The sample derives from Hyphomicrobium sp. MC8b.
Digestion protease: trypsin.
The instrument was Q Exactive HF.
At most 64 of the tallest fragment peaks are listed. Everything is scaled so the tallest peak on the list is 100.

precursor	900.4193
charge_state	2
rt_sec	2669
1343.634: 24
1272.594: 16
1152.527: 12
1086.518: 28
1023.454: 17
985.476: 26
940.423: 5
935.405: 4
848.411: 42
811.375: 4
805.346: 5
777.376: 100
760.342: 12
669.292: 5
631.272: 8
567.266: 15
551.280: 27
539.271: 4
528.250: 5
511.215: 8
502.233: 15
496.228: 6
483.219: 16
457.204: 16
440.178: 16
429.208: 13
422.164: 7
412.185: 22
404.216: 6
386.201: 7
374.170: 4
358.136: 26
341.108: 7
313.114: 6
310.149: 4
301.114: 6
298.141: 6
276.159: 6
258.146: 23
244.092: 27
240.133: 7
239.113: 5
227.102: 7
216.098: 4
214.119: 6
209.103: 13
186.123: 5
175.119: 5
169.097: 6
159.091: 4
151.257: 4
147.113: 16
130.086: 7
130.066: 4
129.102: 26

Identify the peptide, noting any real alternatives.
GGENVAWTHAPEFQEK
Match confidence: near certain

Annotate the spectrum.
- y1, 147.113
- y2, 276.159
- y3, 404.216
- y4, 551.280
- y6, 777.376
- y7, 848.411
- y8, 985.476
- y9, 1086.518
- y10, 1272.594
- y11, 1343.634
- b3, 244.092
- b4, 358.136
- b5, 457.204
- b6, 528.250
- b10, 1023.454
- y1-H2O, 129.102
- y1-NH3, 130.086
- y2-H2O, 258.146
- y3-H2O, 386.201
- y6-NH3, 760.342
- b4-NH3, 341.108
- b5-NH3, 440.178
- b6-NH3, 511.215
- b9-NH3, 935.405
- a3, 216.098
- a5, 429.208
- int. AP, 169.097
- int. NV-CO, 186.123
- int. HA, 209.103
- int. NV, 214.119
- int. PE, 227.102
- int. TH, 239.113
- int. APE, 298.141
- int. GEN, 301.114
- int. THA, 310.149
- int. PEF, 374.170
- int. AWTH, 496.228
- int. PEFQE, 631.272
- immonium W, 159.091

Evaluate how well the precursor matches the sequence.
The m/z calculates to 900.4210, so the error is -1.9 ppm.

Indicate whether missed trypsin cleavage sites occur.
No site was missed.

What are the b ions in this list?
b3, b4, b5, b6 and b10.